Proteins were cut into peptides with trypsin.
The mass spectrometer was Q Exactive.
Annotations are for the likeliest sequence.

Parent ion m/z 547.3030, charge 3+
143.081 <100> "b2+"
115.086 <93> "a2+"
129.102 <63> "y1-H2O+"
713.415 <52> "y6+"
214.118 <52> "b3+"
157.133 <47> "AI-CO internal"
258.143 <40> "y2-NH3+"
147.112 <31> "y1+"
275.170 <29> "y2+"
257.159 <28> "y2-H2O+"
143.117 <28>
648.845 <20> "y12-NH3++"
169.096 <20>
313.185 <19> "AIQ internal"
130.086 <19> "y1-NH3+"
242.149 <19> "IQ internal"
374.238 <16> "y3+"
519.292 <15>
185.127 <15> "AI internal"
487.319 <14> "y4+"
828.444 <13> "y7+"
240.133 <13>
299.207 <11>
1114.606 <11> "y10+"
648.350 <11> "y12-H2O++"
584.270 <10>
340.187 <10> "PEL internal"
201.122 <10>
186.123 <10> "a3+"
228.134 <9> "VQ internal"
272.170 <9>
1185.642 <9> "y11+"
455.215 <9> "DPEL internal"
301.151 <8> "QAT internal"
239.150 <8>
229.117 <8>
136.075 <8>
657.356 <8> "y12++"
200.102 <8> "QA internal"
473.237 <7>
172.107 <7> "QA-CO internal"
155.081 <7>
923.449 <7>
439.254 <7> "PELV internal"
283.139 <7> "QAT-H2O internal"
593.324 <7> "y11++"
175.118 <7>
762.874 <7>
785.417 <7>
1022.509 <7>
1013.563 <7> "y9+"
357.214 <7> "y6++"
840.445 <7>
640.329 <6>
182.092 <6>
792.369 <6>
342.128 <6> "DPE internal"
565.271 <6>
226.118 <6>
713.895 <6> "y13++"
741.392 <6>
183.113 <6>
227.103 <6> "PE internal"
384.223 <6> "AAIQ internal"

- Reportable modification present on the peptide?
  No reportable modification.

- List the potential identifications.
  {"AAAIQATGKDPELVQK": 0.99}

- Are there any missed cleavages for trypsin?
  1 skipped, after K9.

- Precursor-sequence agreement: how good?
  Theoretical m/z = 547.3053, thus error = -4.2 ppm.

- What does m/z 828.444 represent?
  The ion observed at m/z 828.444 is y7+. It represents the last 7 residues (DPELVQK), charge 1+.

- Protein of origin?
  Uncharacterized protein (NITMOv2_0810, A0A0K2G8H9), residues 30 to 45.